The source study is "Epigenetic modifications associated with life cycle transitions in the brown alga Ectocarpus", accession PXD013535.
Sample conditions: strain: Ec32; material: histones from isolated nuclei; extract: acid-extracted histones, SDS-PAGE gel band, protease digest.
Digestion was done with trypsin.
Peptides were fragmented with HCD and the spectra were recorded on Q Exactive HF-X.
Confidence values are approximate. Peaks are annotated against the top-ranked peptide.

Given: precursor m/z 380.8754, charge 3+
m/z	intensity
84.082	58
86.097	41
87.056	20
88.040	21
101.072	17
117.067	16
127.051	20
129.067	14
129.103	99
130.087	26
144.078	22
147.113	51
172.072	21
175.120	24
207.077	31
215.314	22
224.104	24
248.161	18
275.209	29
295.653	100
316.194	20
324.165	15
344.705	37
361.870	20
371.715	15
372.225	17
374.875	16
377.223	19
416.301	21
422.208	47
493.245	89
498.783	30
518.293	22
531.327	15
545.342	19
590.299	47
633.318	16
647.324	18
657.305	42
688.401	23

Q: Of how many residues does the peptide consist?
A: It has 10 residues.

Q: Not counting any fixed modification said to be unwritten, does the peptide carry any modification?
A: Negative.

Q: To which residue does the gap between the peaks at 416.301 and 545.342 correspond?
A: The match is glutamate (E): gap 129.041, residue mass 129.043.

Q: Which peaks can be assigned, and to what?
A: y(1) +K 147.113 | y(3) +LR 416.301 | y(4) +E 545.342 | y(6)^2+ +AH 377.223 | y(8)^2+ +DK 498.783 | y(9)^3+ +S 361.870 | y(1)-H2O 129.103 | y(1)-NH3 130.087 | b(2)-H2O 127.051 | a(2) 117.067 | precursor-H2O^3+ 374.875 | immonium K-NH3 84.082 | immonium L/I 86.097 | immonium D 88.040

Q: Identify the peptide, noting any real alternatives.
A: GSDKAHELRK (99%)